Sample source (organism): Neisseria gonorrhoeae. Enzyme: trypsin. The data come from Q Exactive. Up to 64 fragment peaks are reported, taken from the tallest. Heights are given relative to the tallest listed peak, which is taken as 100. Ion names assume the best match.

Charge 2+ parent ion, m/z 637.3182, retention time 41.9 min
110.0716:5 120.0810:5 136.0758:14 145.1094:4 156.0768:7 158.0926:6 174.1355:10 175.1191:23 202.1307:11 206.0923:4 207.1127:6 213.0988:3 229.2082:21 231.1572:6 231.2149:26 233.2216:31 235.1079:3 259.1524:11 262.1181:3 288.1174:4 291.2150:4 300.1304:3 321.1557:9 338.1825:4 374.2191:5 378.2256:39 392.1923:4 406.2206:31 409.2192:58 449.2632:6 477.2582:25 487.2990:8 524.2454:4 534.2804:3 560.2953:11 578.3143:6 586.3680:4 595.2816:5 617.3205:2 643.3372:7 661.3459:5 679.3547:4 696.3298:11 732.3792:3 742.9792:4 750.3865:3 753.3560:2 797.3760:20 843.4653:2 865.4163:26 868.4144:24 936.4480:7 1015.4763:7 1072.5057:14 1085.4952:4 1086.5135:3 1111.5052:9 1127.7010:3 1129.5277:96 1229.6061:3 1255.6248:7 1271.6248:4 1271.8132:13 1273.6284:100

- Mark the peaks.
  175.1191 [y1], 338.1825 [y2], 409.2192 [y3], 524.2454 [y4], 595.2816 [y5], 696.3298 [y6], 797.3760 [y7], 868.4144 [y8], 1015.4763 [y9], 1072.5057 [y10], 202.1307 [b1], 259.1524 [b2], 406.2206 [b3], 477.2582 [b4], 679.3547 [b6], 750.3865 [b7], 865.4163 [b8], 936.4480 [b9], 158.0926 [y1-NH3], 321.1557 [y2-NH3], 392.1923 [y3-NH3], 560.2953 [b5-H2O], 661.3459 [b6-H2O], 732.3792 [b7-H2O], 174.1355 [a1], 231.1572 [a2], 378.2256 [a3], 449.2632 [a4], 1273.6284 [prec], 207.1127 [internal AY-CO], 235.1079 [internal AY], 288.1174 [internal TAD], 120.0810 [immonium F], 136.0758 [immonium Y], 145.1094 [tag ion]

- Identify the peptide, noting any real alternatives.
  #1 [+144.1021]-GGFATTADAYR, 0.99

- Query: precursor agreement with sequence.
  Computed m/z 637.3183, giving -0.2 ppm error.

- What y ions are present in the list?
  y1, y2, y3, y4, y5, y6, y7, y8, y9 and y10.

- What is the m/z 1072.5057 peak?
  Identity of m/z 1072.5057: y10 - the last 10 residues (GFATTADAYR), charge 1+.